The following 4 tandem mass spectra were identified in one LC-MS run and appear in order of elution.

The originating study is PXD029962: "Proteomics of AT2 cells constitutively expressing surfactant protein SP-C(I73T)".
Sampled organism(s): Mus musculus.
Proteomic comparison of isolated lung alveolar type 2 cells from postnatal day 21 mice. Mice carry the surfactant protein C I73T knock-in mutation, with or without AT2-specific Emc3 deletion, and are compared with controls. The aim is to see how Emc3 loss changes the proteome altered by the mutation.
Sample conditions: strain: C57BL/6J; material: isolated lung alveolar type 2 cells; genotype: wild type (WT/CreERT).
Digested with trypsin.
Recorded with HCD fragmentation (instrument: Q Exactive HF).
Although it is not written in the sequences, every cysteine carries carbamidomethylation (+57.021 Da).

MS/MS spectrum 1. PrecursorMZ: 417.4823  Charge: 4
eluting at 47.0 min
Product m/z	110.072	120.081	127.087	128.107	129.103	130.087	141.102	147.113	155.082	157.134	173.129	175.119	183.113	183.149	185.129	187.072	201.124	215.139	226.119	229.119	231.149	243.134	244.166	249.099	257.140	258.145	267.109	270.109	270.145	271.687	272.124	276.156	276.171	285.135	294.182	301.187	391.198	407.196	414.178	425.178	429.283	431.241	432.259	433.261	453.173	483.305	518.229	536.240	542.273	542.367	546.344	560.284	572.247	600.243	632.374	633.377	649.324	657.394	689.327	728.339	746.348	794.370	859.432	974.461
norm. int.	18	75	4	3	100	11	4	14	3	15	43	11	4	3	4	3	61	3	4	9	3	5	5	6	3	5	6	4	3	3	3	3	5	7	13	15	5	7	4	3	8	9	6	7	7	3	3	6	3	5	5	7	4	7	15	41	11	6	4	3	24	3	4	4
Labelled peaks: 147.113 -> y1 | 244.166 -> y2 | 301.187 -> y3 | 429.283 -> y4 | 542.367 -> y5 | 271.687 -> y5++ | 657.394 -> y6 | 229.119 -> b2 | 129.103 -> y1-H2O | 130.087 -> y1-NH3 | 201.124 -> a2 | 258.145 -> a3 | 270.109 -> int(GPD)
Match: VEGDLKGPDVDIKGPK [90%]
Elemental formula: C73H123N19O25; Cleavages seen: 7 of 15; Organism: Mus musculus; Stretches of unproven order: V1-E2, G3-V10

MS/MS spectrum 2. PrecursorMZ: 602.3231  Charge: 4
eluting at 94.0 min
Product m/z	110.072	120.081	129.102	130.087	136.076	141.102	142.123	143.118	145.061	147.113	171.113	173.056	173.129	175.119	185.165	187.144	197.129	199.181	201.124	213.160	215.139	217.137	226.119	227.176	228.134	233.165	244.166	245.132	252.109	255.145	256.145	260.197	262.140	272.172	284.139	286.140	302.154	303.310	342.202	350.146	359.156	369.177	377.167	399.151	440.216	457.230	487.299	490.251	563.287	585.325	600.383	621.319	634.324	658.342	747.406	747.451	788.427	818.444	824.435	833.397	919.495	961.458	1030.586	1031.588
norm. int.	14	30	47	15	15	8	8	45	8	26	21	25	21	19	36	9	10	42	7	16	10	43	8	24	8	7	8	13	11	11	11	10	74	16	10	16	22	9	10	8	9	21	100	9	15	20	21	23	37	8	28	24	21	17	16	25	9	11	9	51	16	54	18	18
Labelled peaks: 175.119 -> y1 | 272.172 -> y2 | 487.299 -> y4 | 600.383 -> y5 | 747.451 -> y6 | 1030.586 -> y8 | 171.113 -> b2 | 255.145 -> y2-NH3 | 143.118 -> a2 | 110.072 -> imm(H) | 120.081 -> imm(F) | 1031.588 -> y8 isotope
Match: AVLTVQEPHDGTQPWFISKPR [90%]
Elemental formula: C110H168N30O31; Cleavages seen: 7 of 20; Organism: Mus musculus; Stretches of unproven order: A1-V2, L3-Q13, P14-W15, S18-K19

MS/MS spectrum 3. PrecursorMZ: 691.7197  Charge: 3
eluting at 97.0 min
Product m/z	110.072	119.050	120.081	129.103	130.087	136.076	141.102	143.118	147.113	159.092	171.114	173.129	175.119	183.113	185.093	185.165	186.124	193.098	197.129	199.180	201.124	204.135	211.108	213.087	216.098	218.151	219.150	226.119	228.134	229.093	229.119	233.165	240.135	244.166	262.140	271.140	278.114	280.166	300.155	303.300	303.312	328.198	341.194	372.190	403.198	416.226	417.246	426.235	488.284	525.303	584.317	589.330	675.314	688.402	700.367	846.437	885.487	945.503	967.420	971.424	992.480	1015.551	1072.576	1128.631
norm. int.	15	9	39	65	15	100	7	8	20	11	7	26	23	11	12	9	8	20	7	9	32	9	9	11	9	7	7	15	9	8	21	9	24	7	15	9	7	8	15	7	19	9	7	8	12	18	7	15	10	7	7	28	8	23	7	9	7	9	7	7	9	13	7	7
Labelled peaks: 147.113 -> y1 | 218.151 -> y2 | 417.246 -> y4 | 488.284 -> y5 | 589.330 -> y6 | 688.402 -> y7 | 1015.551 -> y11 | 1128.631 -> y12 | 211.108 -> b3++ | 846.437 -> b7 | 945.503 -> b8 | 129.103 -> y1-H2O | 130.087 -> y1-NH3 | 201.124 -> y2-NH3 | 328.198 -> y3-H2O | 240.135 -> b2-H2O | 403.198 -> b3-H2O | 700.367 -> b6-H2O | 228.134 -> int(IGG) | 229.093 -> int(GGN) | 271.140 -> int(GNV) | 372.190 -> int(TAAQ) | 426.235 -> int(PSLQ) | 525.303 -> int(PSLQV) | 136.076 -> imm(Y)
Match: EKYPSLQVIGGNVVTAAQAK [99%]
Elemental formula: C92H153N25O29; Cleavages seen: 10 of 19; Organism: Mus musculus; Stretches of unproven order: E1-Y3, P4-Q7, G10-V13, A17-Q18

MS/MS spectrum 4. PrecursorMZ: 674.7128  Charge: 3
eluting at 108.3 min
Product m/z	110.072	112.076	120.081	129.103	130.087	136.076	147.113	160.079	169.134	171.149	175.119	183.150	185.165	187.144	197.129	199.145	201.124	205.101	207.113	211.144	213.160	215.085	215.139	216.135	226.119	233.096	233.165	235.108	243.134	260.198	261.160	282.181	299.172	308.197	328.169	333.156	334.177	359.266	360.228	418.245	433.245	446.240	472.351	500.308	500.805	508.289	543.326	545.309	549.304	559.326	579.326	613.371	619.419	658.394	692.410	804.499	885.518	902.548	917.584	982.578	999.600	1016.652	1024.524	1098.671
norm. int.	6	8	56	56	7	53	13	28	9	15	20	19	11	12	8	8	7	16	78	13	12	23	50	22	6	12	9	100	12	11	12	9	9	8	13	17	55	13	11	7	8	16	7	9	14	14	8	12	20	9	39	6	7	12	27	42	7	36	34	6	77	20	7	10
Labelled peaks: 175.119 -> y1 | 508.289 -> y4 | 579.326 -> y5 | 692.410 -> y6 | 902.548 -> y8 | 999.600 -> y9 | 500.308 -> y9++ | 1098.671 -> y10 | 233.096 -> b2 | 885.518 -> y8-NH3 | 982.578 -> y9-NH3 | 215.085 -> b2-H2O | 328.169 -> b3-H2O | 205.101 -> a2 | 308.197 -> int(PPL) | 120.081 -> imm(F)
Match: MTLESFSKVPPLIASFVR [90%]
Elemental formula: C94H152N22O25S; Cleavages seen: 8 of 17; Organism: Mus musculus; Stretches of unproven order: M1-T2, L3-K8, P11-L12, S15-V17
Likely co-fragmented peptide: AYVVLGQFLVLK (2+), giving 147.113 -> y1 | 235.108 -> b2 | 260.198 -> y2 | 334.177 -> b3 | 359.266 -> y3 | 433.245 -> b4 | 472.351 -> y4 | 619.419 -> y5 | 804.499 -> y7 | 917.584 -> y8 | 1016.652 -> y9